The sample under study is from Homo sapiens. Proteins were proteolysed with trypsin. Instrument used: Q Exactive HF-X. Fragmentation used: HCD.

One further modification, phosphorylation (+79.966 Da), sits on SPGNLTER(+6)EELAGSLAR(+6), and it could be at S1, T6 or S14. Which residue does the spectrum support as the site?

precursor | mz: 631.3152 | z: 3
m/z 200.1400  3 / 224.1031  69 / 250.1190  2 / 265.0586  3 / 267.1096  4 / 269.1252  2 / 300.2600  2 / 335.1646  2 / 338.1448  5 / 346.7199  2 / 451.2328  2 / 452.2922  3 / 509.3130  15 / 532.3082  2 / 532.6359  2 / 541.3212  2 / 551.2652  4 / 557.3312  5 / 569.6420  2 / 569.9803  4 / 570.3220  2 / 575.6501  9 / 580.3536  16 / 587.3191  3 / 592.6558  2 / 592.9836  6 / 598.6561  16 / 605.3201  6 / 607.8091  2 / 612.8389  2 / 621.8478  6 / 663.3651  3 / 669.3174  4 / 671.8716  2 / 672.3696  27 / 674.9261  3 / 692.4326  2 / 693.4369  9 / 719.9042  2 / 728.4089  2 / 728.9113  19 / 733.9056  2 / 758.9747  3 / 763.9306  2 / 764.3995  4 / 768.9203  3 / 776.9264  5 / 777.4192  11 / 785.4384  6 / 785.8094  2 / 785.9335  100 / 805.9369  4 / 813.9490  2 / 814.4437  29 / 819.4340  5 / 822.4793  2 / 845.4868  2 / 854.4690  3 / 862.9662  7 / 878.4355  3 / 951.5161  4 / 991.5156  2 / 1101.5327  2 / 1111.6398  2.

The location is S1: S(ph)PGNLTER(+6)EELAGSLAR(+6). What is seen for y12++ at 672.3696, y14++ at 785.9335 and y15++ at 814.4437 fits S1 and does not fit T6. S1 accounts for y12++ at 672.3696, y14++ at 785.9335 and y15++ at 814.4437, which S14 cannot do.

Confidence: almost certain
Peak assignments: b3-H3PO4+ = 224.1031 | b2+ = 265.0586 | internal-PGN = 269.1252 | b4-H3PO4+ = 338.1448 | b5-H3PO4+ = 451.2328 | y4+ = 452.2922 | y5+ = 509.3130 | b10-H3PO4++ = 551.2652 | y10++ = 557.3312 | y16+++ = 575.6501 | y6+ = 580.3536 | precursor-H3PO4+++ = 598.6561 | b11-H3PO4++ = 607.8091 | y11-H2O++ = 612.8389 | y11++ = 621.8478 | y12-H2O++ = 663.3651 | y12++ = 672.3696 | y7+ = 693.4369 | y13-H2O++ = 719.9042 | y13++ = 728.9113 | y14-H2O++ = 776.9264 | y14-NH3++ = 777.4192 | y14++ = 785.9335 | y15-NH3++ = 805.9369 | y15++ = 814.4437 | y8+ = 822.4793 | y16++ = 862.9662 | y9+ = 951.5161 | b10-H3PO4+ = 1101.5327